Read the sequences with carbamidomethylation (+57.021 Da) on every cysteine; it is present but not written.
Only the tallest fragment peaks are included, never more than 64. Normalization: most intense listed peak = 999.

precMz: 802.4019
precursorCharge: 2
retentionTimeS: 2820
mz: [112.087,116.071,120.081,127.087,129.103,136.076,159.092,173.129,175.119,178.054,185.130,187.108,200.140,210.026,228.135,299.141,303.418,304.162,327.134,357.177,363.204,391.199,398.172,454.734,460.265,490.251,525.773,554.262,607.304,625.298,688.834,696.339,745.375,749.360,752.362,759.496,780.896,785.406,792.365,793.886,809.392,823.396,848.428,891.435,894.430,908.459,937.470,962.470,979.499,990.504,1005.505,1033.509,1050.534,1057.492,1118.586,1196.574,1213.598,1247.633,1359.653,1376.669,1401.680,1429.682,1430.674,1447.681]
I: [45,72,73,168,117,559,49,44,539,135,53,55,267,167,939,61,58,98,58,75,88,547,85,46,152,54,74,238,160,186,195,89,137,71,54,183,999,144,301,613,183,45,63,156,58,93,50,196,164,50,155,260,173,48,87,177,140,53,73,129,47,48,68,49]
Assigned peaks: y7 785.406 | y9 1005.505 | y10 1118.586 | y11 1247.633 | y12 1376.669 | y12²⁺ 688.834 | y13²⁺ 745.375 | b2 228.135 | b3 357.177 | y12-NH3 1359.653 | a2 200.140 | p-NH3²⁺ 793.886 | internal LGYG 391.199 | immonium R-NH3 112.087 | immonium Y 136.076
Assignment: NLEELGYGLRDPEV
Assignment confidence: fairly high
Competing matches: n/a
Modifications: none
Elemental formula: C70H110N18O25
Theoretical neutral mass: 1602.7890 Da
Matched intensity: 38%
Source protein: site-specific DNA-methyltransferase (adenine-specific) (NITINOP_2850, A0A0S4KXA7)
Residues whose order the peaks leave open: G6-Y7, G8-V14

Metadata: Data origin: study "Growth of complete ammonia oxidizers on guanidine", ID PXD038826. Organism(s): Candidatus Nitrospira inopinata. The proteins had been digested by trypsin. MS/MS on Q Exactive HF, fragmentation by HCD.